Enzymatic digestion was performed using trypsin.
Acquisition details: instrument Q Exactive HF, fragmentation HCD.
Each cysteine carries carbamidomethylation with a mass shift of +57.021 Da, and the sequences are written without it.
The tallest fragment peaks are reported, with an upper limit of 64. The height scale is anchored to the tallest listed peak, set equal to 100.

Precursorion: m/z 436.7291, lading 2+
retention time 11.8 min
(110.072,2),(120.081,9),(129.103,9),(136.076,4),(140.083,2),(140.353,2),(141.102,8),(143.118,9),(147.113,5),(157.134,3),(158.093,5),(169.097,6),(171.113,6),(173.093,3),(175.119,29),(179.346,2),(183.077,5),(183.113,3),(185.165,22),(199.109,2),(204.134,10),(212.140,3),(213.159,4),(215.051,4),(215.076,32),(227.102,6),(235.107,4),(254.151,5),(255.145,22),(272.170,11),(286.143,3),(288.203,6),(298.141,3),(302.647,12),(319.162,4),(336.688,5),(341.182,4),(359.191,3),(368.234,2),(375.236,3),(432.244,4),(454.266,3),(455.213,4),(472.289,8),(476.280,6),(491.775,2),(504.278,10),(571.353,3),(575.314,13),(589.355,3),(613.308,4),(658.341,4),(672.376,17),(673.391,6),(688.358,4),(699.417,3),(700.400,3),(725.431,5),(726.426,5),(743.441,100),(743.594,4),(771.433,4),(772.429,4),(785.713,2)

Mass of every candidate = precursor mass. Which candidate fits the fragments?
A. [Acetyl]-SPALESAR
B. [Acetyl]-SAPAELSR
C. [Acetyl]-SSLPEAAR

Selected: B, [Acetyl]-SAPAELSR. How many b and y ions does each candidate match? 4 for A, 7 for B and 1 for C.

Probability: 98%
Interpreted peaks: y1 (175.119), y3 (375.236), y4 (504.278), y5 (575.314), y6 (672.376), y6^2 (336.688), b3 (298.141), y1-NH3 (158.093), b2-H2O (183.077), a2 (173.093)